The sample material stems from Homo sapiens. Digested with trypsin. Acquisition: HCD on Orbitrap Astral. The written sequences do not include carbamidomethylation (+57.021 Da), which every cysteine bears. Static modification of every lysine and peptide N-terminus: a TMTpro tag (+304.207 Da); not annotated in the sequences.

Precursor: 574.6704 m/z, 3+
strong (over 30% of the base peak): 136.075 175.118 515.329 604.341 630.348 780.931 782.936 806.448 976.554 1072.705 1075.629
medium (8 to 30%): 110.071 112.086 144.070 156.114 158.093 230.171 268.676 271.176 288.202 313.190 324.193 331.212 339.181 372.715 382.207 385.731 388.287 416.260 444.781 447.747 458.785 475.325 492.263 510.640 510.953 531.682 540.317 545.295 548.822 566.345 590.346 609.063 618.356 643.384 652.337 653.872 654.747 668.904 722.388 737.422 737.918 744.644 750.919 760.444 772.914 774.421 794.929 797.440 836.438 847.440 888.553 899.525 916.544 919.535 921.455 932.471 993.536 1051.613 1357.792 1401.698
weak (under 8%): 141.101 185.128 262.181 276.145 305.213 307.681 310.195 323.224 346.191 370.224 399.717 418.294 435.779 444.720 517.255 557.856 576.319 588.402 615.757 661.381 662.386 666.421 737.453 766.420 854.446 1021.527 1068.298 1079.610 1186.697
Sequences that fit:
1) RGEVGIYQVQLR (0.99)
Modified residues: only the fixed ones | Precursor mass error: -0.9 ppm | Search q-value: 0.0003 | Species: Homo sapiens | Observed mass: 1720.989 Da | Order not fixed by the main ion series: R1-E3
Annotation: 175.118 y1, 288.202 y2, 416.260 y3, 515.329 y4, 643.384 y5, 806.448 y6, 919.535 y7, 976.554 y8, 1075.629 y9, 324.193 b3^2, 916.544 b6, 458.785 b6^2, 1079.610 b7, 540.317 b7^2, 604.341 b8^2, 653.872 b9^2, 158.093 y1-NH3, 271.176 y2-NH3, 630.348 b3-NH3, 899.525 b6-NH3, 888.553 a6, 1051.613 a7, 112.086 imm R-NH3, 136.075 imm Y, 305.213 cleaved tag